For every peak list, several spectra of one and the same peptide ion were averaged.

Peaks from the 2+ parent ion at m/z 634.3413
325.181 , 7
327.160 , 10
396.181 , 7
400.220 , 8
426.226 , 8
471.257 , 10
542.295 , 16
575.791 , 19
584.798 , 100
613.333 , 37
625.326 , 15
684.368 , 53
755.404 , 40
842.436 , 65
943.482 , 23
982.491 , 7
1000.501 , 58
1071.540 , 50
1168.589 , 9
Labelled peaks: 325.181 b4; 327.160 int(PAGT); 400.220 y4; 426.226 b5; 471.257 y5; 542.295 y6; 575.791 y14-18(2+); 584.798 y14(2+); 613.333 y7; 625.326 precursor-18(2+); 684.368 y8; 755.404 y9; 842.436 y10; 943.482 y11; 982.491 y12-18; 1000.501 y12; 1071.540 y13; 1168.589 y14
Proposed peptide: VPAGTSAAAAAAGPR
Confidence: 99%
Mods: none | Theoretical neutral mass: 1266.6680 Da | Intensity explained: 99%

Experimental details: The sample analysed here came from Zea mays. Fragmentation was done with CID.